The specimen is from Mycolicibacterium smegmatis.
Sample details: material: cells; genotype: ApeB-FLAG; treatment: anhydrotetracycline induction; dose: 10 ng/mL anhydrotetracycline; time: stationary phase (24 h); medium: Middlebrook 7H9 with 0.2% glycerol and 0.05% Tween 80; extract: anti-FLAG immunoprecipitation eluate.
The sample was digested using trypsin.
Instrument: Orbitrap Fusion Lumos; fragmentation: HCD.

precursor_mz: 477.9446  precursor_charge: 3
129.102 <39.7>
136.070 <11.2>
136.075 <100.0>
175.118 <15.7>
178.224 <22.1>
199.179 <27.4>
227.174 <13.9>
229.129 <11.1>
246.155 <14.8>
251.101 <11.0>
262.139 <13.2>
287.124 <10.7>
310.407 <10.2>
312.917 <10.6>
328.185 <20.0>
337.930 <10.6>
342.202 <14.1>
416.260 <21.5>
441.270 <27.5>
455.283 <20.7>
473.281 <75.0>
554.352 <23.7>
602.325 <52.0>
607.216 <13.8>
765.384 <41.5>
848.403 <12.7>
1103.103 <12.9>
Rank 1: LIVDLIYEGGIAR
ID confidence: 99%
Elemental formula: C66H110N16O19
Calculated monoisotopic mass: 1430.8133 Da
Cleavages seen: 9 of 12
Protein's organism: Mycolicibacterium smegmatis
Order not shown by the fragments: V3-D4, G10-I11
Labelled peaks: 136.075 immonium Y; 175.118 y1; 199.179 a2; 227.174 b2; 229.129 y2-NH3; 246.155 y2; 328.185 internal IVD; 342.202 internal DLI; 416.260 y4; 441.270 b4; 473.281 y5; 554.352 b5; 602.325 y6; 765.384 y7